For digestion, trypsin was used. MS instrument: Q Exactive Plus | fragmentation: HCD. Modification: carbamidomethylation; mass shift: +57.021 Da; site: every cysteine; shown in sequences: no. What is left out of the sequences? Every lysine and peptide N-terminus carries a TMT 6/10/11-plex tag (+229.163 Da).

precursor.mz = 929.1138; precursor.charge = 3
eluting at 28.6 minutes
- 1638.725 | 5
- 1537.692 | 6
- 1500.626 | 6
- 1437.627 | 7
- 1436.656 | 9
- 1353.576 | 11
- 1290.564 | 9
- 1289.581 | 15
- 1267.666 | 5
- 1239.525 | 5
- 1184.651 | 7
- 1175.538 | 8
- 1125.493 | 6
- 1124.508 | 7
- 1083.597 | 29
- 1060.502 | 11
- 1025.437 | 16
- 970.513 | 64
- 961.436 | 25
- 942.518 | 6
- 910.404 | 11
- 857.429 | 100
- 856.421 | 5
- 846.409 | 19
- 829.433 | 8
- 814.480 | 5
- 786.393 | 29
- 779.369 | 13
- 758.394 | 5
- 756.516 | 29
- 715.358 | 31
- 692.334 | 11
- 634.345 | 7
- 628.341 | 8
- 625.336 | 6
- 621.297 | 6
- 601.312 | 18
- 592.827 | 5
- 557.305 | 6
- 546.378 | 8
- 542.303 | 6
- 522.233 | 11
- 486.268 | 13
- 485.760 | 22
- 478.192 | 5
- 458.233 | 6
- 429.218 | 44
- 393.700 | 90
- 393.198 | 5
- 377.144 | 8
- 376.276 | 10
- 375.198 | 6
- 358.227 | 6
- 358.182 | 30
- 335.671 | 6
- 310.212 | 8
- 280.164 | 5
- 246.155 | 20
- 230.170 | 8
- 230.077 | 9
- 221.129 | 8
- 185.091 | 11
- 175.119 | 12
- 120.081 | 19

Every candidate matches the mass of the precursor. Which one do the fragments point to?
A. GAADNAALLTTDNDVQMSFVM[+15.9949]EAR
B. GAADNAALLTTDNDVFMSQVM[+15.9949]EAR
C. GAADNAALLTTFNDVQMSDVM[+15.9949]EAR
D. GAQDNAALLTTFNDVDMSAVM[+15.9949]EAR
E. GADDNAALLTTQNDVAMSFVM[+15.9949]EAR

Which one? D, GAQDNAALLTTFNDVDMSAVM[+15.9949]EAR. In terms of matched b and y ions, the counts are 6 for A, 6 for B, 6 for C, 20 for D and 6 for E.

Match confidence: 99%
Annotated peaks:
m/z 120.081: Imm-F
m/z 175.119: y1
m/z 230.077: int(DN)
m/z 230.170: whole tag
m/z 246.155: y2
m/z 358.227: b2
m/z 375.198: y3
m/z 377.144: int(FND)
m/z 458.233: y4-64
m/z 478.192: int(TFND)
m/z 522.233: y4
m/z 557.305: y5-64
m/z 601.312: b4
m/z 621.297: y5
m/z 628.341: y6-64
m/z 692.334: y6
m/z 715.358: b5
m/z 758.394: a6
m/z 779.369: y7
m/z 786.393: b6
m/z 829.433: a7
m/z 846.409: y8-64
m/z 857.429: b7
m/z 910.404: y8
m/z 942.518: a8
m/z 961.436: y9-64
m/z 970.513: b8
m/z 1025.437: y9
m/z 1060.502: y10-64
m/z 1083.597: b9
m/z 1124.508: y10
m/z 1175.538: y11-64
m/z 1184.651: b10
m/z 1239.525: y11
m/z 1289.581: y12-64
m/z 1353.576: y12
m/z 1537.692: y14-64